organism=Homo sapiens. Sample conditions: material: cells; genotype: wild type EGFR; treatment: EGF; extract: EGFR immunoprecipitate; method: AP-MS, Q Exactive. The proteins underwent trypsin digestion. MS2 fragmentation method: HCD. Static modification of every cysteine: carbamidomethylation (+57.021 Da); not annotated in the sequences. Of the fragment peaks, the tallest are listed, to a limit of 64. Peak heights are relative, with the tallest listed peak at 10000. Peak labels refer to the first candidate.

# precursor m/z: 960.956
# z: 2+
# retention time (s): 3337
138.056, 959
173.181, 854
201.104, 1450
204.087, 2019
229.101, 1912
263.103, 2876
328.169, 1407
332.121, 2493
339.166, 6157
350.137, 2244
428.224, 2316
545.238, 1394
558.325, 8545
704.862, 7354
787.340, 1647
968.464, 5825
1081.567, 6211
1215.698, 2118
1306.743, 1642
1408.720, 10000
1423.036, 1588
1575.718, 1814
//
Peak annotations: 428.224 (y4) | 968.464 (y9) | 1081.567 (y10 +L) | 1408.720 (y13 +PMV) | 704.862 (y13^2) | 263.103 (b2 +FD) | 350.137 (b3 +S) | 332.121 (b3-H2O) | 201.104 (int PM-CO) | 229.101 (int PM) | 328.169 (int PMV)
Possible peptides: {"FDSYPMVLGAQHFHSGK": "90%"}
Calculated monoisotopic mass: 1919.8989 Da | Share of listed intensity explained: 61% | Protein: E3 ubiquitin-protein ligase TRIM21 (TRIM21, P19474) | Position in protein: 325-341 | Organism: Homo sapiens | Measured neutral mass: 1919.897 Da | Residues whose order the peaks leave open: F1-D2, P5-V7, G9-F13, H14-K17